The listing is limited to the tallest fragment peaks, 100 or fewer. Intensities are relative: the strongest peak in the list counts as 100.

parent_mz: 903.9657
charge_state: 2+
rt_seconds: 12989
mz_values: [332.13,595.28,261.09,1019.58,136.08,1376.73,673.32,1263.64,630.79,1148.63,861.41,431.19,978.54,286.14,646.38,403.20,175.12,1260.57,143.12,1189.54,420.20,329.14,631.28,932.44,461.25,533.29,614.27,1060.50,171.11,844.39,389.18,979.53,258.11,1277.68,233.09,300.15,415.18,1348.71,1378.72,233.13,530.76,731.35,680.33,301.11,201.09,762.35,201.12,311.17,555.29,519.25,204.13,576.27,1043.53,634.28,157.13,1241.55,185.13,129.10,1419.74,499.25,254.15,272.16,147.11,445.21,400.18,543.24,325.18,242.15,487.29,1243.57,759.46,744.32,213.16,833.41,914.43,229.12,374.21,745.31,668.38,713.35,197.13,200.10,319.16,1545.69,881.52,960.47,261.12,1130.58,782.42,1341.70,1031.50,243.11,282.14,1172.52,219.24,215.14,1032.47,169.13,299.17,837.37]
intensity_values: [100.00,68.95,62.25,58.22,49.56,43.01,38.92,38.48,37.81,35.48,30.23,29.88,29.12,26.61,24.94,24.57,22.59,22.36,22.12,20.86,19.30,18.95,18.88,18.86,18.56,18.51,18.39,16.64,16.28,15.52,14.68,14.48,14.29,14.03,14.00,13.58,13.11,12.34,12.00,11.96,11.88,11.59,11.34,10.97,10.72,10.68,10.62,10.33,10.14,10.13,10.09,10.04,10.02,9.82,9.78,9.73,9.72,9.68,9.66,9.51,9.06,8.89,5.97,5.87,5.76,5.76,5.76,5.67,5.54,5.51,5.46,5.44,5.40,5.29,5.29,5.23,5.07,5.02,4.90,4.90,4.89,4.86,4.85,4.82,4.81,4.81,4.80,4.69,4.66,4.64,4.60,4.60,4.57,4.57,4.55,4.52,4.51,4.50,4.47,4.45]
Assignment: MEAVLDEPYILLTD(+57.02)K
Confidence: favoured, 70%
Observed mass: 1805.917 Da
Peak identities:
129.10 y1-H2O
136.08 immonium Y
147.11 y1
233.09 a2
261.09 b2
282.14 int EAV-H2O
300.15 int EAV
319.16 y2
332.13 b3
374.21 int PYI
403.20 a4
420.20 y3
431.19 b4
487.29 int PYIL
533.29 y4
646.38 y5
759.46 y6
1019.58 y8
1263.64 y10
1376.73 y11

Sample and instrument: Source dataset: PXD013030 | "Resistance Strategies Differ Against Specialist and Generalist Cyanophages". Experimental condition: organism: Synechococcus; treatment: cyanophage infection. Proteolytic enzyme: trypsin. The spectra come from Q Exactive, and fragmentation was by HCD.